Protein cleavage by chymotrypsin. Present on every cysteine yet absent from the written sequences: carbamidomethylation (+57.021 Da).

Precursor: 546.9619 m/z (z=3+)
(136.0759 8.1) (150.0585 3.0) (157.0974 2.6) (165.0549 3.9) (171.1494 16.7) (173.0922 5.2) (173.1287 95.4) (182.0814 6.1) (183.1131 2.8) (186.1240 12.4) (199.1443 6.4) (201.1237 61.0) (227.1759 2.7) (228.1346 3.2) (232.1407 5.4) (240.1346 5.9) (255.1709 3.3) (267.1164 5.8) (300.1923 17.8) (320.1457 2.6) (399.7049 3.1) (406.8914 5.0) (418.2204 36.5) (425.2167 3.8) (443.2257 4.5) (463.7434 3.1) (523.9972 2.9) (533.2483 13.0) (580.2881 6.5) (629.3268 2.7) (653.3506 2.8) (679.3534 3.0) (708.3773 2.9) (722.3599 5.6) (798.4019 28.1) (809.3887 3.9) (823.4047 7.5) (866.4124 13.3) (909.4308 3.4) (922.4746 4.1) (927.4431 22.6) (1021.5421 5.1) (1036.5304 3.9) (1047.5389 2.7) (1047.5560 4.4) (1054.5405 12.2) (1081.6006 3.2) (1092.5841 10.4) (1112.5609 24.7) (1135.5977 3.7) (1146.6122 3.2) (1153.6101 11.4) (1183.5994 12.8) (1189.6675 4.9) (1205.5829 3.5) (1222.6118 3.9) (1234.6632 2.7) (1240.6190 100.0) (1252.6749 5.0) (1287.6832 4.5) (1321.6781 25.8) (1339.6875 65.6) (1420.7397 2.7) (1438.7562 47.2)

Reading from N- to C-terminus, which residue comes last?
W = tryptophan.

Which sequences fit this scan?
SIVVGAGKEHKDGRW
Match probability: 99%
Competing matches: none close

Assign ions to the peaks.
| m/z | ion |
|---|---|
| 1240.62 | y11 |
| 173.13 | a2 |
| 1339.69 | y12 |
| 201.12 | b2 |
| 1438.76 | y13 |
| 418.22 | y3 |
| 798.40 | y6 |
| 1321.68 | y12-H2O |
| 1112.56 | y9 |
| 927.44 | y7 |
| 300.19 | b3 |
| 171.15 | int. VV-CO |
| 533.25 | y4 |
| 1183.60 | y10 |
| 186.12 | int. GK |
| 199.14 | int. VV |
| 1222.61 | y11-H2O |
| 909.43 | y7-H2O |
| 228.13 | int. VGA |
| 399.70 | y6^2 |
| 183.11 | b2-H2O |
| 1420.74 | y13-H2O |
| 157.10 | int. VG |

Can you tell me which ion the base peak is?
It is y11 at m/z 1240.6190: the last 11 residues (GAGKEHKDGRW), charge 1+.

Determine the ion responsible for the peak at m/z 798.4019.
You are looking at y6 at m/z 798.4019, which corresponds to the last 6 residues (HKDGRW), charge 1+.

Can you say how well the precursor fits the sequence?
Error +0.1 ppm vs. calculated m/z 546.9619.